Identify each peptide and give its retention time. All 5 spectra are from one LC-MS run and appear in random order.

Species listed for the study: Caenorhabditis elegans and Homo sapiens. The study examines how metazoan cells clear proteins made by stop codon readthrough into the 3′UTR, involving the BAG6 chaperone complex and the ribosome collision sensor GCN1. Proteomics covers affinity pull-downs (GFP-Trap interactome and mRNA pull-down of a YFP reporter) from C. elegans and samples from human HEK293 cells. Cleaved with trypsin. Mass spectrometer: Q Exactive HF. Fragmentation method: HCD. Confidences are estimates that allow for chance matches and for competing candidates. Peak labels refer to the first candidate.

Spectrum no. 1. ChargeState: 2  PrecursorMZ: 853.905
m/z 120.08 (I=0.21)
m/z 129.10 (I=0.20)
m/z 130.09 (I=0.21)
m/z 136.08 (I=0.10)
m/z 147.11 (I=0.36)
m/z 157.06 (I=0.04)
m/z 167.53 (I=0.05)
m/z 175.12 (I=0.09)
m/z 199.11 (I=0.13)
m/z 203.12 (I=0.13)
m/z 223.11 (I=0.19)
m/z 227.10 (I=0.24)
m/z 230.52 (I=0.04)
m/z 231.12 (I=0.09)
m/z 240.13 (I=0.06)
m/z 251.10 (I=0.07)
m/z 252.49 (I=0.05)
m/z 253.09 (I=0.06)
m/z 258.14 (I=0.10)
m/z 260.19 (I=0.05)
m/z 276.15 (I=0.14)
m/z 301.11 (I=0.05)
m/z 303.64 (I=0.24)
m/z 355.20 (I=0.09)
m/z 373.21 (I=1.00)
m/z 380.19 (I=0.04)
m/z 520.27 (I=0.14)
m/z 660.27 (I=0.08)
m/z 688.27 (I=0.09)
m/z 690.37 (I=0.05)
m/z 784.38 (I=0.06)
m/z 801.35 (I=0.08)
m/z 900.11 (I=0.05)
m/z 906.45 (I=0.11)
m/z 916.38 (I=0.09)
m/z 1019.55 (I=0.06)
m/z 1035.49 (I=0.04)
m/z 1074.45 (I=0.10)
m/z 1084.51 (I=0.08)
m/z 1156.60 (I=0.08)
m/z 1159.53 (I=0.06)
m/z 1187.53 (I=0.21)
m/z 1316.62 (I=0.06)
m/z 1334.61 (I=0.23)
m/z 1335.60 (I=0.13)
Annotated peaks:
y1+: 147.11
y2+: 276.15
y3+: 373.21
y4+: 520.27
y6+: 690.37
y8+: 906.45
y9+: 1019.55
y10+: 1156.60
b2+: 251.10
b6+: 688.27
b7+: 801.35
b8+: 916.38
b10+: 1074.45
b11+: 1187.53
b12+: 1334.61
y1-H2O+: 129.10
y1-NH3+: 130.09
y2-H2O+: 258.14
y3-H2O+: 355.20
a2+: 223.11
a6+: 660.27
a11+: 1159.53
internal PE-CO: 199.11
internal PE: 227.10
internal DH: 253.09
internal GQD: 301.11
imm(F): 120.08
imm(Y): 136.08
Peptide call: SYGQDHLDTGLFPEK (confidence 99%)
Elution time: 62.4 minutes

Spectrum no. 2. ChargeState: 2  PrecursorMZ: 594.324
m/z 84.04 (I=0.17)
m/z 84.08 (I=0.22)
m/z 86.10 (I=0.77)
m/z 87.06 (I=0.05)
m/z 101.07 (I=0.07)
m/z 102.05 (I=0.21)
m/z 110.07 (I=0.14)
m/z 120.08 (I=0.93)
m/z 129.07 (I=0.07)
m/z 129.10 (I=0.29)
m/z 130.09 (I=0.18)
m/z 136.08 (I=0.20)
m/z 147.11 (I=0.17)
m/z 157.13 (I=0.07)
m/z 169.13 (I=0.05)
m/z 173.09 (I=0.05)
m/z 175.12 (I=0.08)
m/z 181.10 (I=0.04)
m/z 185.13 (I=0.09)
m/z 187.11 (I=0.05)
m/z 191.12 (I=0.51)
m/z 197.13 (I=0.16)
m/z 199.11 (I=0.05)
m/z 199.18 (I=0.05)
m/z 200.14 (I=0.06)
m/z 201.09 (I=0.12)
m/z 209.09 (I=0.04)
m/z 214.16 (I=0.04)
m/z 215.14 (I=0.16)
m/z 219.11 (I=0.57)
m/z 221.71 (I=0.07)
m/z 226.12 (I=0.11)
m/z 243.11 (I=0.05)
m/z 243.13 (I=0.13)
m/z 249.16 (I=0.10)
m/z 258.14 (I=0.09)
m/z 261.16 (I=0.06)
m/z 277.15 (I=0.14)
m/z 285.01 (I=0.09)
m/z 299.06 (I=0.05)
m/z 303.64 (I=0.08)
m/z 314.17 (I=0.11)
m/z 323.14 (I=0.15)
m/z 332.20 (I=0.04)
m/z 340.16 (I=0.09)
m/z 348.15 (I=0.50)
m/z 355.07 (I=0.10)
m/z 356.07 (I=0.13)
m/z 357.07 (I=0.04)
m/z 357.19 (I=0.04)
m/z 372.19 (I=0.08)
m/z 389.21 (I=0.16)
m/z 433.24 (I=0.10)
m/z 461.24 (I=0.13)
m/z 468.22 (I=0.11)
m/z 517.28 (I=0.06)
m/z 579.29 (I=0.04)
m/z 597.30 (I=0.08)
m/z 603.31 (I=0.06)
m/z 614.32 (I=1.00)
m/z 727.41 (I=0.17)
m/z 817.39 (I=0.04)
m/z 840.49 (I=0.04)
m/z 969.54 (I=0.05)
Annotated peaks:
y1+: 147.11
y3+: 389.21
y4+: 517.28
y5+: 614.32
y6+: 727.41
y7+: 840.49
y8+: 969.54
b2+: 219.11
b3+: 348.15
b4+: 461.24
y1-H2O+: 129.10
y1-NH3+: 130.09
y2-NH3+: 258.14
y3-NH3+: 372.19
y5-NH3+: 597.30
a2+: 191.12
a4+: 433.24
internal AE-CO: 173.09
internal AE: 201.09
internal EI-CO: 215.14
internal PQ: 226.12
internal QN: 243.11
internal EI: 243.13
internal AEI: 314.17
internal PQN: 340.16
internal PQNQ: 468.22
imm(E-H2O): 84.04
imm(K-NH3): 84.08
imm(L/I): 86.10
imm(N): 87.06
imm(Q): 101.07
imm(E): 102.05
imm(F): 120.08
Peptide call: FAEIIPQNQK (confidence 99%)
Elution time: 52.2 minutes

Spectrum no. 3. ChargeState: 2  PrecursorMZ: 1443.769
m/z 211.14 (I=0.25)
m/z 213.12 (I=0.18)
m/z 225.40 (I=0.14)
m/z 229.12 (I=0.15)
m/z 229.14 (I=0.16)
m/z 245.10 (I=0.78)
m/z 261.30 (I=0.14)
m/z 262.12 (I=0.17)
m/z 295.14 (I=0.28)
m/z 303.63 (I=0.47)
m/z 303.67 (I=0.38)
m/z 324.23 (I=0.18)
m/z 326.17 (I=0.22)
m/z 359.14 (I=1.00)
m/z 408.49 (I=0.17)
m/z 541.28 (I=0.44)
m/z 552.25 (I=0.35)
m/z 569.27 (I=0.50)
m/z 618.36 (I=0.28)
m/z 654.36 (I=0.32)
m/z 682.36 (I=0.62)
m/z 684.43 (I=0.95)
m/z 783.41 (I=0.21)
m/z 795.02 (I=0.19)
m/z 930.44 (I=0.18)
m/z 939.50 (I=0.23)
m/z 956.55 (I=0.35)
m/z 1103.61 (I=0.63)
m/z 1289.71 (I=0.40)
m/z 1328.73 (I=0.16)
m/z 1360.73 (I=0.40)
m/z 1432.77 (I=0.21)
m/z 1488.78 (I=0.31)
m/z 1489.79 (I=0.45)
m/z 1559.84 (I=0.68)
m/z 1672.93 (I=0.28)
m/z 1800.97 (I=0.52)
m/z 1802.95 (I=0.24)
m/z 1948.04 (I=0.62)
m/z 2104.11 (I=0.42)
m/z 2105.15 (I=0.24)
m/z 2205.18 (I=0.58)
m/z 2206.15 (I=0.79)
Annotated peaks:
y6+: 684.43
y9+: 956.55
y10+: 1103.61
y12+: 1289.71
y13+: 1360.73
y15+: 1488.78
y16+: 1559.84
y17+: 1672.93
y19+: 1800.97
y20+: 1948.04
y22+: 2104.11
y23+: 2205.18
b2+: 245.10
b3+: 359.14
b5+: 569.27
b6+: 682.36
b7+: 783.41
b9+: 939.50
b3-CH4SO+: 295.14
b5-NH3+: 552.25
b6-CH4SO+: 618.36
a5+: 541.28
a6+: 654.36
internal PL: 211.14
internal LD: 229.12
internal PLI: 324.23
internal PLD: 326.17
y15+ isotope: 1489.79
Peptide call: PM(+15.99)NPLITGVFGAIAGAASVFGNTPLDVIK (confidence 95%)
Elution time: 134.9 minutes

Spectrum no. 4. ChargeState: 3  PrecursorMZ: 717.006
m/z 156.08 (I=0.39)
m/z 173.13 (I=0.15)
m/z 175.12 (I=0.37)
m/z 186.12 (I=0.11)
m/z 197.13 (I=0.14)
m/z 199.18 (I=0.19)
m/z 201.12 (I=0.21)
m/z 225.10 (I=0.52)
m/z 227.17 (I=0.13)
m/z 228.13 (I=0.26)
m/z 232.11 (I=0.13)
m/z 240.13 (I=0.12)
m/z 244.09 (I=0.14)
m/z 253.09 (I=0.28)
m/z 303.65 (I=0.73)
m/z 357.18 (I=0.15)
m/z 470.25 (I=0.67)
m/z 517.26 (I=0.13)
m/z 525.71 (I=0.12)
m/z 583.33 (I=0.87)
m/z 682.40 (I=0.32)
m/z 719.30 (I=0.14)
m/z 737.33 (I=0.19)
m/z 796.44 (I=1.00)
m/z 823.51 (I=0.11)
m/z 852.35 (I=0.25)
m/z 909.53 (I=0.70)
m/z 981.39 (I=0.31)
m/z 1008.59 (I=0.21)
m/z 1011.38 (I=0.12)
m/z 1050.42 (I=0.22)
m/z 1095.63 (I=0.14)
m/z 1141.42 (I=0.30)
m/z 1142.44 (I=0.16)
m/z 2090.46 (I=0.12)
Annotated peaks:
y1+: 175.12
y4+: 470.25
y5+: 583.33
y6+: 682.40
y7+: 796.44
y8+: 909.53
y9+: 1008.59
b2+: 253.09
b6+: 737.33
b7+: 852.35
b8+: 981.39
b9+: 1141.42
b6-H2O+: 719.30
a2+: 225.10
internal IS-CO: 173.13
internal IS: 201.12
internal LN: 228.13
internal EN: 244.09
Peptide call: N(+0.98)HIENQDEC(+57.02)VLNVISHAR (confidence 95%)
Elution time: 73.9 minutes

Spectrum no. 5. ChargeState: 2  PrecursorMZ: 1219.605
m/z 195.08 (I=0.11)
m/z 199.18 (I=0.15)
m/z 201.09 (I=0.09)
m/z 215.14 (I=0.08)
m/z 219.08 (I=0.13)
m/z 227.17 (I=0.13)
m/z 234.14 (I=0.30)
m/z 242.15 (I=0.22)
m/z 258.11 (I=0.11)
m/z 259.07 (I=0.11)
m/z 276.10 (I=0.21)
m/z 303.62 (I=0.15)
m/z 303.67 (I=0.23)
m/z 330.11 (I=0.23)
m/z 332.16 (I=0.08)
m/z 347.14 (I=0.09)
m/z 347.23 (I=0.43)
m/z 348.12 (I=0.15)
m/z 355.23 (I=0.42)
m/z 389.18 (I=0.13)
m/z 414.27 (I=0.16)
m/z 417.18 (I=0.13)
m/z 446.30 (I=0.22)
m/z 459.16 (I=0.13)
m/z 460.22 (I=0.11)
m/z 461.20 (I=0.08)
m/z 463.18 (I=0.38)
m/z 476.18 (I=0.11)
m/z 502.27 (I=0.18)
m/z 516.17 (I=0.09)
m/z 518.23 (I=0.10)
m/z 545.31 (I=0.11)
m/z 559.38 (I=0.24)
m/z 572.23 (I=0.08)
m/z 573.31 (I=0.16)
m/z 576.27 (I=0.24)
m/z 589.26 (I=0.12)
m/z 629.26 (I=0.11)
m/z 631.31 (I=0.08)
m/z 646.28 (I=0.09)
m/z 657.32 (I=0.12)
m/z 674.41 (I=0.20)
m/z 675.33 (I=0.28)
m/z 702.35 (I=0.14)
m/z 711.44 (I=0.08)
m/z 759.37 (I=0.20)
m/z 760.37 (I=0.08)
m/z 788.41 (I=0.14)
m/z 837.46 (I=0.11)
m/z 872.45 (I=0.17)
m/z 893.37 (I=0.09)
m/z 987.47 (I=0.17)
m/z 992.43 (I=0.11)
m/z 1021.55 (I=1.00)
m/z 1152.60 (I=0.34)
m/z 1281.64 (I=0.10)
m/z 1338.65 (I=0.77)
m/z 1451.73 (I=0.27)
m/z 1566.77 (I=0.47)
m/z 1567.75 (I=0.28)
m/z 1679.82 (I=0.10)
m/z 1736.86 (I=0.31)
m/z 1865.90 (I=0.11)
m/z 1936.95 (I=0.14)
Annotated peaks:
y2+: 234.14
y3+: 347.23
y4+: 446.30
y5+: 559.38
y6+: 674.41
y7+: 837.46
y9+: 1021.55
y10+: 1152.60
y11+: 1281.64
y12+: 1338.65
y13+: 1451.73
y14+: 1566.77
y16+: 1736.86
y17+: 1865.90
y18+: 1936.95
b2+: 227.17
b3+: 355.23
b4+: 502.27
b5+: 573.31
b6+: 702.35
b7+: 759.37
b8+: 872.45
b9+: 987.47
a2+: 199.18
a5+: 545.31
internal AE: 201.09
internal M(+15.99)A: 219.08
internal LQ: 242.15
internal AEG: 258.11
internal QM(+15.99): 276.10
internal M(+15.99)AE-H2O: 330.11
internal QM(+15.99)A: 347.14
internal M(+15.99)AE: 348.12
internal LQM(+15.99): 389.18
internal LQM(+15.99)A: 460.22
internal PSYD: 463.18
internal QM(+15.99)AE: 476.18
internal PSYDL: 576.27
internal PSYDLV: 675.33
Peptide call: ILQM(+15.99)AEGIDIGEMPSYDLVLSK (confidence 99%)
Elution time: 112.4 minutes